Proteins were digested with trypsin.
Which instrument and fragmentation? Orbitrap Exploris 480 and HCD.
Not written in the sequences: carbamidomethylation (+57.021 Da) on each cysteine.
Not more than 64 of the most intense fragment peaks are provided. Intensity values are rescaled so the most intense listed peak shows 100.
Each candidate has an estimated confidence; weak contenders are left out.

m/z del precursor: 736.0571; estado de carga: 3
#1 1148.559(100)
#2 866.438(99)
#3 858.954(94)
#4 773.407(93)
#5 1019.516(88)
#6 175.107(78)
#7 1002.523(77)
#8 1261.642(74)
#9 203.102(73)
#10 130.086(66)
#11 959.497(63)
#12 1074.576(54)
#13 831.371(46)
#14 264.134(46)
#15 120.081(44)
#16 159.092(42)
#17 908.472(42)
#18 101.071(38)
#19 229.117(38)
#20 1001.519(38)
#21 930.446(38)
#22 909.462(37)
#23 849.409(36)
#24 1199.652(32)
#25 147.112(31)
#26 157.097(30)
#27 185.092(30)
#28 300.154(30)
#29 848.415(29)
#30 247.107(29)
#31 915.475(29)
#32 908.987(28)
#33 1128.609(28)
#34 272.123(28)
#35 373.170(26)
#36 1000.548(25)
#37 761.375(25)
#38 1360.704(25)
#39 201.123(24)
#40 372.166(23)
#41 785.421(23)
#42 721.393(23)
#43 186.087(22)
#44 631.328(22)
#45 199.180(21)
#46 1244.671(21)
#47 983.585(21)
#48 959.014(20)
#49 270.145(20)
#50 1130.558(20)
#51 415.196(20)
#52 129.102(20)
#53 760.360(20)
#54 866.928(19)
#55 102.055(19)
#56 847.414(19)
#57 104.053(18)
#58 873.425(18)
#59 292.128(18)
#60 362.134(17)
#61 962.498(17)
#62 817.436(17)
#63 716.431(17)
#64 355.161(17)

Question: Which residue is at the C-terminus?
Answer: Lysine (K).

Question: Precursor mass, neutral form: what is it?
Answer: Subtract 1.00728 from the m/z and multiply the result by 3: 2205.149 Da.

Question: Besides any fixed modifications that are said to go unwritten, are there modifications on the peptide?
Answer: No, none to report.

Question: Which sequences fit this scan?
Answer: TTSTVFQELAQNIQNDIRK
Assignment confidence: very high

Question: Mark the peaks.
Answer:
858.954 → y14 2+
175.107 → a2
1002.523 → y17 2+
203.102 → b2
130.086 → y1-NH3
120.081 → imm(F)
908.472 → y15 2+
101.071 → imm(Q)
1199.652 → y10
147.112 → y1
185.092 → b2-H2O
1128.609 → y9
272.123 → b3-H2O
373.170 → b4-H2O
1000.548 → y8
785.421 → y13 2+
721.393 → y12 2+
959.014 → y16 2+
129.102 → y1-H2O
102.055 → imm(E)
Further peaks fit a co-eluting peptide: QYSVWGQVIEGMDNVDKIK (3+), giving b2 292.128, y6 716.431, y8 962.498, y9 1019.516, y10 1148.559, y11 1261.642, y12 1360.704